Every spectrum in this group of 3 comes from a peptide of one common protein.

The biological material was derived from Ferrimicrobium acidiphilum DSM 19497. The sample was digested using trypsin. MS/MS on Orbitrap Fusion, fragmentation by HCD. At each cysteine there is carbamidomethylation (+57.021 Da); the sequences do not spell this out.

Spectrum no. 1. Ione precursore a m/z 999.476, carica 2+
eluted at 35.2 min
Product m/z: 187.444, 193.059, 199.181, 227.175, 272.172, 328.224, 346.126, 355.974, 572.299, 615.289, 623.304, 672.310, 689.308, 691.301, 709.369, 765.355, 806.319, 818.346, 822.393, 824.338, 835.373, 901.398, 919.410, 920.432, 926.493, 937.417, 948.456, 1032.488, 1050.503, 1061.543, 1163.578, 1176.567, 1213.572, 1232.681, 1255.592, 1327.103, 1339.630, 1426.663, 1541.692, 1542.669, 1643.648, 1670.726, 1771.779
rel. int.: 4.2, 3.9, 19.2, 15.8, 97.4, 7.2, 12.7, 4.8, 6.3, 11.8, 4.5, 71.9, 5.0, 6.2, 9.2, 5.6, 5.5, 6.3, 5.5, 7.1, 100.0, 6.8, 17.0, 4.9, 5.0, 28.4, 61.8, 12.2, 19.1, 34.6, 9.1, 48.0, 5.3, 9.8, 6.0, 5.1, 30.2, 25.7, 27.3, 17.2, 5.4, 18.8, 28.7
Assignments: y(2) +PR = 272.172, y(5) +NND = 615.289, y(6) +G = 672.310, y(7) +Y = 835.373, y(8) +L = 948.456, y(9) +L = 1061.543, y(10) +D = 1176.567, y(11) +Y = 1339.630, y(12) +S = 1426.663, y(13) +D = 1541.692, y(14) +E = 1670.726, y(15) +T = 1771.779, b(2) +LI = 227.175, b(3) +T = 328.224, b(5) +ED = 572.299, b(7) +SY = 822.393, b(8) +D = 937.417, b(9) +L = 1050.503, b(10) +L = 1163.578, y(7)-NH3 = 818.346, b(8)-H2O = 919.410, b(9)-H2O = 1032.488, a(2) = 199.181, TED internal = 346.126
Putative peptide: LITEDSYDLLYGNNDPR
Conf.: near certain, 99%

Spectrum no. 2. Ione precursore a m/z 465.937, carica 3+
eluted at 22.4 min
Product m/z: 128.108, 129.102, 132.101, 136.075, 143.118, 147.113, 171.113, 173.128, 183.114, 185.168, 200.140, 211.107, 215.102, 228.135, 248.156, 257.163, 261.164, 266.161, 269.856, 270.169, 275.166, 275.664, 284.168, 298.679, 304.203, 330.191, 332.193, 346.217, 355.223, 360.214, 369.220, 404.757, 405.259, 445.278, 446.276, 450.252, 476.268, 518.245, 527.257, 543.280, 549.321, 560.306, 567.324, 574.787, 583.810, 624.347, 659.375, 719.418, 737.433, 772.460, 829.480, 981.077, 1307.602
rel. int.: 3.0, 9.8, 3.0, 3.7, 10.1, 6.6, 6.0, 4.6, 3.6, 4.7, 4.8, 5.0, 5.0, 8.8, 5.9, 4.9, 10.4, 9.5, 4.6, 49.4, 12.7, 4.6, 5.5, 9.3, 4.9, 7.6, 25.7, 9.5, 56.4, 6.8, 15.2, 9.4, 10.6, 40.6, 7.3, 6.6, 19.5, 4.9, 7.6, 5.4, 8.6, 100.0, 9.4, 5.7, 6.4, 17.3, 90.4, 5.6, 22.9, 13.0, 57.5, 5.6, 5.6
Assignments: y(1) +K = 147.113, y(3) +GQ = 332.193, y(4) +L = 445.278, y(5) +D = 560.306, y(6) +V = 659.375, y(6)++ = 330.191, y(7) +L = 772.460, y(8) +G = 829.480, b(2) +HK = 266.161, b(5) +TTV = 567.324, b(5)++ = 284.168, b(6) +G = 624.347, b(7) +L = 737.433, b(7)++ = 369.220, b(9)++ +VD = 476.268, y(1)-H2O = 129.102, y(2)-H2O = 257.163, y(5)-NH3 = 543.280, b(4)-H2O = 450.252, b(5)-H2O = 549.321, b(7)-H2O = 719.418, b(7)-H2O++ = 360.214, GL-CO internal = 143.118, GL internal = 171.113, VD internal = 215.102
Putative peptide: HKTTVGLVDLGQK
Conf.: near certain, 99%

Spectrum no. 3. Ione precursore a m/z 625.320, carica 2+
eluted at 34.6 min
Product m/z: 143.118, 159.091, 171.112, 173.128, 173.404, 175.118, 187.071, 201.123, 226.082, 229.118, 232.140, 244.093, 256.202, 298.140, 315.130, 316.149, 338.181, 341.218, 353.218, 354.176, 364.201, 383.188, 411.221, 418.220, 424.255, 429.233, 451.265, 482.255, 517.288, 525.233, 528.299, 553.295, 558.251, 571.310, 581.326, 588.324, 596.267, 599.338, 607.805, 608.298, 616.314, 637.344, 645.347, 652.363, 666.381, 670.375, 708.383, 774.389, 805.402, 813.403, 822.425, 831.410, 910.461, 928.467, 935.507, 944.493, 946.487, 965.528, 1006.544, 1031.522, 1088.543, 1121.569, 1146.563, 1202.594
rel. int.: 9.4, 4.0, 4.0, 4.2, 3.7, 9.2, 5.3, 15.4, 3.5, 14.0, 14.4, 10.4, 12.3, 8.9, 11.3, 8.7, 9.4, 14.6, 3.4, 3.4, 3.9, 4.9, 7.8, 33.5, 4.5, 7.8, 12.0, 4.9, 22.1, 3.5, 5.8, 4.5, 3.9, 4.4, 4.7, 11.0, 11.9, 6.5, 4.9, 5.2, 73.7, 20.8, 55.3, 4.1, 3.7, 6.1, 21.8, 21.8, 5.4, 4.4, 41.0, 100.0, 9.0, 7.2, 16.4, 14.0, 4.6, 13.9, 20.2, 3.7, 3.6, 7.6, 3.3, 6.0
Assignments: y(1) +R = 175.118, y(2) +Y = 338.181, y(3) +I = 451.265, y(4) +W = 637.344, y(5) +A = 708.383, y(6) +N = 822.425, y(7) +L = 935.507, y(8) +A = 1006.544, y(9) +D = 1121.569, b(2) +QD = 244.093, b(3) +A = 315.130, y(6)-NH3 = 805.402, b(2)-H2O = 226.082, b(5)-NH3 = 525.233, b(6)-NH3 = 596.267, p-H2O++ = 616.314, imm W = 159.091
Putative peptide: QDALNAWIYR
Conf.: near certain, 99%
Probably co-isolated: VESIVAAGGGSLGEGAVWGR, 3+, precursor 624.66. Ions: b(2) = 229.118, y(2) = 232.140, b(3) = 316.149, y(3) = 418.220, b(4) = 429.233, y(4) = 517.288, b(5) = 528.299, y(5) = 588.324, b(6) = 599.338, y(6) = 645.347, b(7) = 670.375, y(7) = 774.389, y(8) = 831.410, b(11) = 928.467, y(9) = 944.493, y(10) = 1031.522, y(11) = 1088.543, y(13) = 1202.594

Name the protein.
eCIS core domain-containing protein (FEAC_20660, A0A0D8FTE9).

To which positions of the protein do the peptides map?
LITEDSYDLLYGNNDPR (249-265), HKTTVGLVDLGQK (346-358), QDALNAWIYR (419-428).

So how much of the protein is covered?
40 of 524 residues covered (8%).